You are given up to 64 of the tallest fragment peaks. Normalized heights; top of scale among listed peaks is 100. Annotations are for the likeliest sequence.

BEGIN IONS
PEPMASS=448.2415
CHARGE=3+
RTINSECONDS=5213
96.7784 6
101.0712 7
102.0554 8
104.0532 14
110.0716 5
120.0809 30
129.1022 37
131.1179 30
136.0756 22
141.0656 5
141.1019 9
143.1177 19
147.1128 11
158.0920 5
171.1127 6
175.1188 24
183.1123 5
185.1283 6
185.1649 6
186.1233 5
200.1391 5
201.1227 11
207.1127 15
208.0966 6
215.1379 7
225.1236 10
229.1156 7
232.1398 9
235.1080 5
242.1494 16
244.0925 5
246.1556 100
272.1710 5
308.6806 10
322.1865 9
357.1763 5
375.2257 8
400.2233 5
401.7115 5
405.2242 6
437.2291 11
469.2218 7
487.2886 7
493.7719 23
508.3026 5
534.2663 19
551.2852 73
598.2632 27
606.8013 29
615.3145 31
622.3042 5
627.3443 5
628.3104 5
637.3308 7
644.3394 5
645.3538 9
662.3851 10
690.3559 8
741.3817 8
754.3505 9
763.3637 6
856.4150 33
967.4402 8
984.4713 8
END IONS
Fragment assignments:
175.1188  y(1)
246.1556  y(2)
308.6806  y(5)++
401.7115  y(7)++
437.2291  y(8)++
493.7719  y(9)++
551.2852  y(10)++
615.3145  y(11)++
242.1494  b(2)
357.1763  b(3)
158.0920  y(1)-NH3
606.8013  y(11)-NH3++
225.1236  b(2)-NH3
185.1283  int(LA)
244.0925  int(QD)
101.0712  immonium Q
Rank 1: LQDLAADRVDAR
Certainty: 0.99
Other contenders: none
Precursor error: +1.9 ppm
Share of listed intensity explained: 42%
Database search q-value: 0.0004
Residues whose order the peaks leave open: A6-D7, R8-D10

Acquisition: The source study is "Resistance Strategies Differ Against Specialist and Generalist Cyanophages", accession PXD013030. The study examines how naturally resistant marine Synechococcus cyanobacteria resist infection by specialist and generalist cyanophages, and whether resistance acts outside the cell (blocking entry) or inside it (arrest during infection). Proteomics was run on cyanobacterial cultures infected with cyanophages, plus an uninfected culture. Conditions of this sample: organism: Synechococcus; treatment: cyanophage infection. Cleavage enzyme: trypsin. The mass spectrometer used was Q Exactive, with HCD as the fragmentation method.